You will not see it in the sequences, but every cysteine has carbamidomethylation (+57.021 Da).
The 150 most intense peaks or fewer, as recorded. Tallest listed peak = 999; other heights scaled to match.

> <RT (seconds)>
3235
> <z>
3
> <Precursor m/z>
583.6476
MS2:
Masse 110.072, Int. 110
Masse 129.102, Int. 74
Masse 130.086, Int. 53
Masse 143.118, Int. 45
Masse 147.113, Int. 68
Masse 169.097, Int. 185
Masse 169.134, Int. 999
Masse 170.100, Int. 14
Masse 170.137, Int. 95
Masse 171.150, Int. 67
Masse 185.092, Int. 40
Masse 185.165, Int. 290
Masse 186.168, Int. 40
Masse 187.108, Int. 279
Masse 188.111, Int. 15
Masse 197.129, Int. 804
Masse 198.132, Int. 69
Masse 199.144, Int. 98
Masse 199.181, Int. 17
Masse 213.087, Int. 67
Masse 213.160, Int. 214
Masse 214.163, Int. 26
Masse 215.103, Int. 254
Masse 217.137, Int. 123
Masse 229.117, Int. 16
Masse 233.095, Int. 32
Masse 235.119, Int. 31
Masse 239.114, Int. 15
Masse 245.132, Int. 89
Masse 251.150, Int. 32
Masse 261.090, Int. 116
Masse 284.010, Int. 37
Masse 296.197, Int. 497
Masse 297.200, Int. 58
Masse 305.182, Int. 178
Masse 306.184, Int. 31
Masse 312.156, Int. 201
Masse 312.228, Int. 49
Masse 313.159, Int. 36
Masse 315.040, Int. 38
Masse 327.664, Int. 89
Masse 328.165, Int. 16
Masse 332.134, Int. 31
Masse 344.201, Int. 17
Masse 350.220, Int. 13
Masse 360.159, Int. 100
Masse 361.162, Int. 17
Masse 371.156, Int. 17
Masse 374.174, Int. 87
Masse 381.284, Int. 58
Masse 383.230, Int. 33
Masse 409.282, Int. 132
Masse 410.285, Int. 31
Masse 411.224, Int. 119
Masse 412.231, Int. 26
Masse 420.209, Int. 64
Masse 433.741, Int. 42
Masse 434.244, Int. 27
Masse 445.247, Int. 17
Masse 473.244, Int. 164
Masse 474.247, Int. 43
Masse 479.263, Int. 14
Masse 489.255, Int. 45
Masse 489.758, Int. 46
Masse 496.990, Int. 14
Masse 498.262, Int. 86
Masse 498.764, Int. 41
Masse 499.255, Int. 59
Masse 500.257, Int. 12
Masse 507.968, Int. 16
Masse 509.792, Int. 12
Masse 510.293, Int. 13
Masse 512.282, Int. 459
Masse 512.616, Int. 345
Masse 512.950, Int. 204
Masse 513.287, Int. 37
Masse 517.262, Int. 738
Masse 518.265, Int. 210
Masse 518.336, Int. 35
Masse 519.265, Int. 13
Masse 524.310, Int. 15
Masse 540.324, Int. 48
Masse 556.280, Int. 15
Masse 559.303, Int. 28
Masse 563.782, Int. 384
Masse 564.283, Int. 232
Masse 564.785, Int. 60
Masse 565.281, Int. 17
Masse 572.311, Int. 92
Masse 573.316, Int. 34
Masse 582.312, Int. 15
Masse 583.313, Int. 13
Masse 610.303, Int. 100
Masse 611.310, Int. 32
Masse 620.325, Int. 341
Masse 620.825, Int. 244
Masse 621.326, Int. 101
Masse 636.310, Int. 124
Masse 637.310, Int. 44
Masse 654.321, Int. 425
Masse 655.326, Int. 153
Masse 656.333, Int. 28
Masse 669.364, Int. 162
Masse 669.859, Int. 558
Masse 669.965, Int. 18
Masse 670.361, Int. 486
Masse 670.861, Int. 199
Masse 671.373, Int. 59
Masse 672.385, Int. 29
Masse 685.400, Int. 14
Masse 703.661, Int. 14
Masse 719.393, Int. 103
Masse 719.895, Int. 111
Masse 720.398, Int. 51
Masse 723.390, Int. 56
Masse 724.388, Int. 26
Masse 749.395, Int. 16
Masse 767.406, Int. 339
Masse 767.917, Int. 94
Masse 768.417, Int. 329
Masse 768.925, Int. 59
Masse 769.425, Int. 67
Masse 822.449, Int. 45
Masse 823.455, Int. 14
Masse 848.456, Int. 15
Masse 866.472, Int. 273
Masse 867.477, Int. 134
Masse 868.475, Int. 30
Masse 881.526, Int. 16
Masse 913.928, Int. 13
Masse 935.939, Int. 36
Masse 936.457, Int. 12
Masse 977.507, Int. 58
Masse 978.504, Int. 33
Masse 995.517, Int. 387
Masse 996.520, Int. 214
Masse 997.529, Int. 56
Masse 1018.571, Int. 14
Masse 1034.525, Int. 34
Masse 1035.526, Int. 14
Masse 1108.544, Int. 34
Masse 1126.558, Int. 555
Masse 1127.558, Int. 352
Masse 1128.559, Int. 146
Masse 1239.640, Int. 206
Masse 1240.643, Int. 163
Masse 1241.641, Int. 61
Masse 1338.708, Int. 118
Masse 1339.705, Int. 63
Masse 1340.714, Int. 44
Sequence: VDPVVIMQ[+0.9840]VIHPDGTK
Estimated confidence: 99%
PTMs: deamidation on Q8; Monoisotopic mass: 1747.9179 Da; Error: +1.8 ppm; Matched intensity: 90%; Precursor neutral mass: 1747.921 Da; Order not fixed by the main ion series: V1-D2, G14-T15
Peak labels:
| m/z | ion |
|---|---|
| 169.134 | internal PV-28 |
| 197.129 | internal PV |
| 517.262 | y(5) |
| 669.859 | y(12)^2 |
| 1126.558 | y(10) |
| 296.197 | internal PVV |
| 670.361 | y(12)^2 iso1 |
| 512.282 | y(14)^3 |
| 654.321 | y(6) |
| 995.517 | y(9) |
| 563.782 | y(10)^2 |
| 1127.558 | y(10) iso1 |
| 512.616 | y(14)^3 iso1 |
| 620.325 | y(11)^2 |
| 767.406 | y(7) |
| 185.165 | internal VI-28 |
| 187.108 | a(2) |
| 866.472 | y(8) |
| 215.103 | b(2) |
| 620.825 | y(11)^2 iso1 |
| 564.283 | y(10)^2 iso1 |
| 996.520 | y(9) iso1 |
| 213.160 | internal VI |
| 518.265 | y(5) iso1 |
| 1239.640 | y(11) |
| 512.950 | y(14)^3 iso2 |
| 312.156 | b(3) |
| 670.861 | y(12)^2 iso2 |
| 305.182 | y(3) |
| 473.244 | internal VIMQ[+0.9840] |
| 1240.643 | y(11) iso1 |
| 669.364 | internal PVVIMQ[+0.9840] |
| 655.326 | y(6) iso1 |
| 1128.559 | y(10) iso2 |
| 867.477 | y(8) iso1 |
| 409.282 | internal PVVI |
| 636.310 | y(6)-18 |
| 217.137 | internal IM-28 |
| 411.224 | b(4) |
| 1338.708 | y(12) |
| 261.090 | internal MQ[+0.9840] |
| 719.895 | y(13)^2 iso1 |
| 110.072 | imm H |
| 719.393 | y(13)^2 |
| 621.326 | y(11)^2 iso2 |
| 360.159 | internal MQ[+0.9840]V |
| 199.144 | internal VV |
| 170.137 | internal PV-28 iso1 |
| 767.917 | y(14)^2 |
| 327.664 | y(6)^2 |
| 245.132 | internal IM |
| 374.174 | internal IMQ[+0.9840] |
| 498.262 | y(9)^2 |
| 129.102 | y(1)-18 |
| 198.132 | internal PV iso1 |
| 147.113 | y(1) |
| 171.150 | internal VV-28 |
| 213.087 | internal DP |
| 420.209 | y(4) |
| 1339.705 | y(12) iso1 |
| 1241.641 | y(11) iso2 |
| 564.785 | y(10)^2 iso2 |
| 499.255 | y(5)-18 |
| 297.200 | internal PVV iso1 |
| 977.507 | y(9)-18 |
| 997.529 | y(9) iso2 |
| 130.086 | y(1)-17 |
| 720.398 | y(13)^2 iso2 |
| 312.228 | internal VVI |
| 540.324 | internal PVVIM |
| 489.758 | y(9)-18^2 iso1 |
| 489.255 | y(9)-18^2 |
| 1340.714 | y(12) iso2 |
| 637.310 | y(6)-18 iso1 |
| 474.247 | internal VIMQ[+0.9840] iso1 |
| 433.741 | y(8)^2 |
| 498.764 | y(9)^2 iso1 |
| 185.092 | internal DP-28 |
| 186.168 | internal VI-28 iso1 |
| 513.287 | y(14)^3 iso3 |
| 313.159 | b(3) iso1 |
| 1108.544 | y(10)-18 |
| 383.230 | a(4) |
| 978.504 | y(9)-18 iso1 |
| 251.150 | internal IH |
| 233.095 | internal MQ[+0.9840]-28 |
| 410.285 | internal PVVI iso1 |
| 306.184 | y(3) iso1 |
| 235.119 | internal HP |
| 868.475 | y(8) iso2 |
| 656.333 | y(6) iso2 |
| 434.244 | y(8)^2 iso1 |
| 214.163 | internal VI iso1 |
| 412.231 | b(4) iso1 |
| 371.156 | internal PDGT |
| 361.162 | internal MQ[+0.9840]V iso1 |
| 344.201 | internal VIM |
| 229.117 | internal Q[+0.9840]V |
| 328.165 | y(6)^2 iso1 |
| 749.395 | y(7)-18 |
| 188.111 | a(2) iso1 |
| 848.456 | y(8)-18 |
| 479.263 | internal Q[+0.9840]VIH |
| 510.293 | b(5) |
| 350.220 | internal VIH |
| 519.265 | y(5) iso2 |
| 500.257 | y(5)-18 iso1 |

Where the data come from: Species sampled: Homo sapiens. Enzyme used for proteolysis: trypsin. The fragments were produced by HCD.